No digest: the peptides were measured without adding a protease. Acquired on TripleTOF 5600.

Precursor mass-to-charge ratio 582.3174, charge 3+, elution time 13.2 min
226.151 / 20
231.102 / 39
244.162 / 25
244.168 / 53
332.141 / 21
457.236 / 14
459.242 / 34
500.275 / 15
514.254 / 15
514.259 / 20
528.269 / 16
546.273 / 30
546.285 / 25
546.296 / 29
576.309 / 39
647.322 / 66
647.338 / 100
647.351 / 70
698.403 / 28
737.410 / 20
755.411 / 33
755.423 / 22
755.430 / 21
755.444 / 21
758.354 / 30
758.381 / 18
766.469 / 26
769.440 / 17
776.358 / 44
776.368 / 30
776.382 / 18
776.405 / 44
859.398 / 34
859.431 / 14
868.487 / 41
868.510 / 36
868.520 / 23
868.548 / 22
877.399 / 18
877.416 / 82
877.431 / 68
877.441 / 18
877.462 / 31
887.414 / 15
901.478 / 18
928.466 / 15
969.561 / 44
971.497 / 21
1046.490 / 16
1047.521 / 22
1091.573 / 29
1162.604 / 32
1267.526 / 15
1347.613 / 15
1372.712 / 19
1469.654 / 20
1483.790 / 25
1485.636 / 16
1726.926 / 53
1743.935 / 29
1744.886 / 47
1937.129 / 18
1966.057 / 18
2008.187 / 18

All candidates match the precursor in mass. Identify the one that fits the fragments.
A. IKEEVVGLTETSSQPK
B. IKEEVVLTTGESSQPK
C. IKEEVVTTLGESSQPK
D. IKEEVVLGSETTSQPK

Candidate A.

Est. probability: 99%
Ions assigned: 226.151 -> y2-H2O, 244.168 -> y2, 332.141 -> internal TET, 457.236 -> internal EEVV, 459.242 -> y4, 500.275 -> b4, 528.269 -> y5-H2O, 546.285 -> y5, 576.309 -> precursor-H2O+++, 647.338 -> y6, 698.403 -> b6, 737.410 -> b7-H2O, 755.430 -> b7, 758.381 -> y7-H2O, 776.382 -> y7, 859.431 -> y8-H2O, 868.510 -> b8, 877.431 -> y8, 969.561 -> b9, 1047.521 -> y10, 1483.790 -> b14-H2O